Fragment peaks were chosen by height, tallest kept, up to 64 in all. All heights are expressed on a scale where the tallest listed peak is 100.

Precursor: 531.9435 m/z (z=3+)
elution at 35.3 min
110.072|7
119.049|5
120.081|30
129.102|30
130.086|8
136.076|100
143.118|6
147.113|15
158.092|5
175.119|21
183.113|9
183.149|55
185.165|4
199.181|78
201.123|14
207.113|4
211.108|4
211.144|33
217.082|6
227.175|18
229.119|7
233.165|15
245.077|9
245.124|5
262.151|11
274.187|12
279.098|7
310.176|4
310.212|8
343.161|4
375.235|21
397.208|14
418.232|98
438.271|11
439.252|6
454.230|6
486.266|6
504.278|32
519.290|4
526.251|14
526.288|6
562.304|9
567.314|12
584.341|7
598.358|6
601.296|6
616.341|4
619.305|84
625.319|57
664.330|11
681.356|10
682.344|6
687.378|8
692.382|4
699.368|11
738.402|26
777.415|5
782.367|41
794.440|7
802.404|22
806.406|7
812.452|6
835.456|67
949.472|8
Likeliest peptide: EVKVENLYDELSR (0.99)
Error: +2.6 ppm
Matched intensity: 37%
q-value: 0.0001
Organism: Methanothermobacter thermautotrophicus
Peak annotations:
136.076	imm. Y
619.305	y5
782.367	y6
504.278	y4
175.119	y1
375.235	y3
201.123	a2
567.314	b5-H2O
699.368	b6
262.151	y2
438.271	b4-H2O
681.356	b6-H2O
794.440	b7-H2O
229.119	b2
439.252	b4-NH3
812.452	b7
601.296	y5-H2O
682.344	b6-NH3
486.266	y4-H2O
245.124	y2-NH3
158.092	y1-NH3
211.108	b2-H2O
343.161	VEN internal

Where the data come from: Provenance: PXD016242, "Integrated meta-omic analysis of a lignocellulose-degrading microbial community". Conditions of this sample: organism: SEM1b microbial consortium (Ruminiclostridium thermocellum, Coprothermobacter proteolyticus, Methanothermobacter thermautotrophicus and others); material: cells from culture; medium: spruce cellulose medium; time: 23 h. Proteins were subjected to digestion with trypsin. How were the spectra acquired? On Q Exactive, using HCD.